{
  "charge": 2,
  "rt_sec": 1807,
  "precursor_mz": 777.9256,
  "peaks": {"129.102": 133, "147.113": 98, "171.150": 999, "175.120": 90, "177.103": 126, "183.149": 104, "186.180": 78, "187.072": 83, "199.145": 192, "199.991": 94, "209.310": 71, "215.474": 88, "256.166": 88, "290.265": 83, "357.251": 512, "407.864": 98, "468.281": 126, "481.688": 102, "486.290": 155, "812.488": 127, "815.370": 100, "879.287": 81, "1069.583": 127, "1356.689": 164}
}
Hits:
1. VVGTEQELNVEPIK: near certain, 99%
Mass error: +4.2 ppm
From protein: Translation initiation factor 2 subunit gamma (eif2g, Q8U082)
Location: 336-349
Order not fixed by the main ion series: T4-E5, Q6-E7, L8-V10, P12-I13
Peak labels: {"171.150": "a2", "357.251": "y3", "199.145": "b2", "1356.689": "y12", "486.290": "y4", "129.102": "y1-H2O", "1069.583": "y9", "812.488": "y7", "468.281": "y4-H2O", "147.113": "y1", "256.166": "b3"}

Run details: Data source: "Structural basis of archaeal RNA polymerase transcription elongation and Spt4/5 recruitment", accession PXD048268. Species sampled: Pyrococcus furiosus. Sample conditions: material: His-tag affinity eluate from cell lysate; genotype: His-tagged rpoD (RNA polymerase subunit D); treatment: pulldown bait: His-tagged RNA polymerase; time: 12 hours growth; medium: half-strength SME with yeast extract, peptone, pyruvate; setting: 95 °C, anaerobic. The protease here was trypsin. MS used: Q Exactive HF.